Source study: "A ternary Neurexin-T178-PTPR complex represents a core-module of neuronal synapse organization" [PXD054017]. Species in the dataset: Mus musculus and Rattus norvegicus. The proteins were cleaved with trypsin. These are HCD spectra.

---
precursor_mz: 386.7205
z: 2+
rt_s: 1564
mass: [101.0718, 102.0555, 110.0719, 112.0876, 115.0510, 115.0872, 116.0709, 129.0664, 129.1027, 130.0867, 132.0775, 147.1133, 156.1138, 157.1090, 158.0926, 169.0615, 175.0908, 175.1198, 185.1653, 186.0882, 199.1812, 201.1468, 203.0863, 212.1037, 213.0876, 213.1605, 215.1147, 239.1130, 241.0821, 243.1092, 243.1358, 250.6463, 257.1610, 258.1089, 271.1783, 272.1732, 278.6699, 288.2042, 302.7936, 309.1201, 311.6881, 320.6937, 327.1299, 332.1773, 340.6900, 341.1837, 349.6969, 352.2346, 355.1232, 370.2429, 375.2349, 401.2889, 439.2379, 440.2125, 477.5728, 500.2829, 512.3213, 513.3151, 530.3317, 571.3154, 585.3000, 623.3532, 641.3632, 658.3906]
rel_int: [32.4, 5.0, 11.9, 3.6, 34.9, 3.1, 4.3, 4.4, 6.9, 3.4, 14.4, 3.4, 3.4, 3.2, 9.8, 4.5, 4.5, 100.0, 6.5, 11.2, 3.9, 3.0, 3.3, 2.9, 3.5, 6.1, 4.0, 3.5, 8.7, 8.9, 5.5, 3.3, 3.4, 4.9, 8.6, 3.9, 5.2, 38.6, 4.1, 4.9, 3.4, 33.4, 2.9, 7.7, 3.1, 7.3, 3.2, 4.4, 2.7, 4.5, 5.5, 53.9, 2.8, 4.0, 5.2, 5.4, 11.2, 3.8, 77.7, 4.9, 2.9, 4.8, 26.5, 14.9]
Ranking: {"GGQELIR": "99%"}
Modifications: none | Precursor error: +3.3 ppm | Intensity explained: 71% | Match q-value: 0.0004 | Neutral mass: 771.426 Da | Order not shown by the fragments: none
Fragment ions: immonium Q = 101.07 | immonium E = 102.06 | immonium R-NH3 = 112.09 | b2 = 115.05 | y1-H2O = 157.11 | y1-NH3 = 158.09 | y1 = 175.12 | internal-GQ = 186.09 | a3 = 215.11 | b3 = 243.11 | internal-EL = 243.14 | internal-QE = 258.11 | y2-NH3 = 271.18 | y2 = 288.20 | y5-H2O^2 = 320.69 | y6-NH3^2 = 349.70 | b4-NH3 = 355.12 | y3 = 401.29 | y4-H2O = 512.32 | y4 = 530.33 | y5-NH3 = 641.36 | y5 = 658.39